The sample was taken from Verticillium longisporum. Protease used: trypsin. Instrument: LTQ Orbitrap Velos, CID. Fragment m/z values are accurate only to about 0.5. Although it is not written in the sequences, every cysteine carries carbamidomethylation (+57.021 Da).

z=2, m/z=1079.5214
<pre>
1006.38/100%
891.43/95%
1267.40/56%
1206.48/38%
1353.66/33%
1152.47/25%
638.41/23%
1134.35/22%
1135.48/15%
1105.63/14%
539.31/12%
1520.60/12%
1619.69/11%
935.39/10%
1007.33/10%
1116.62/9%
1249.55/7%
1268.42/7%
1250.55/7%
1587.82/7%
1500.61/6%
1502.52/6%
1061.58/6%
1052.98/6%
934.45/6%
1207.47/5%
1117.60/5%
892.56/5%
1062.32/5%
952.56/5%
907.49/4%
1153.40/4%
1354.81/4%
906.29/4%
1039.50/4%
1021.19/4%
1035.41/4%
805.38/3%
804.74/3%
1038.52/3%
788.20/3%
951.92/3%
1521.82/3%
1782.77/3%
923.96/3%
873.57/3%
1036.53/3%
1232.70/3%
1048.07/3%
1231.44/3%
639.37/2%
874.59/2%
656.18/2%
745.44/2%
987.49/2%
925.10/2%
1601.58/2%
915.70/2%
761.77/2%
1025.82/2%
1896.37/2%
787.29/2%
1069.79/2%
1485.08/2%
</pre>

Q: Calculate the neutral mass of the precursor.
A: Taking the proton mass 1.00728 off the m/z and then multiplying by 2 gives 2157.028 Da.

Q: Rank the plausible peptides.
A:
1) LDDLNSFFTVDPGVVYNDK (confident, 99%)

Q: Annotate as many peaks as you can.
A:
  539.31 y4+
  638.41 y5+
  639.37 y5+ isotope
  787.29 b7-H2O+
  788.20 b7-NH3+
  805.38 b7+
  891.43 y8+
  892.56 y8+ isotope
  934.45 b8-H2O+
  935.39 b8-NH3+
  952.56 b8+
  1006.38 y9+
  1007.33 y9+ isotope
  1035.41 b9-H2O+
  1105.63 y10+
  1134.35 b10-H2O+
  1152.47 b10+
  1153.40 b10+ isotope
  1206.48 y11+
  1207.47 y11+ isotope
  1249.55 b11-H2O+
  1267.40 b11+
  1268.42 b11+ isotope
  1353.66 y12+
  1354.81 y12+ isotope
  1500.61 y13+
  1502.52 b14-H2O+
  1520.60 b14+
  1587.82 y14+
  1601.58 b15-H2O+
  1619.69 b15+
  1782.77 b16+